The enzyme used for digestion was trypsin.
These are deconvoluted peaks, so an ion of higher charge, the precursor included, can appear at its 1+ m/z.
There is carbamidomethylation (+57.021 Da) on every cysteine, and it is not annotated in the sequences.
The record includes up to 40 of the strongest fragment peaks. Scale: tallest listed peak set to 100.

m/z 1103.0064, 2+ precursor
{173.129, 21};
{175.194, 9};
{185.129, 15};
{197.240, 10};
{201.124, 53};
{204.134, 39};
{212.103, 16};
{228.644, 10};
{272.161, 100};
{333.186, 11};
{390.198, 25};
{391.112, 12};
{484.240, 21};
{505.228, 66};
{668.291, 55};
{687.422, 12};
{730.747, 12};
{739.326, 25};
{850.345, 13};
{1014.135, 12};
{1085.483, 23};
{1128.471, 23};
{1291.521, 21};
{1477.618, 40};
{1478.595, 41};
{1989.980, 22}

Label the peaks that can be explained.
173.129	a2
185.129	int. LA
201.124	b2
204.134	y2
272.161	b3
390.198	y4
505.228	y5
668.291	y6
739.326	y7
850.345	y8-NH3
1128.471	y10
1291.521	y11
1477.618	y13

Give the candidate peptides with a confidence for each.
SLAIETLGEYTCQAYN(+0.98)GEGK
Confidence: almost certain, 99%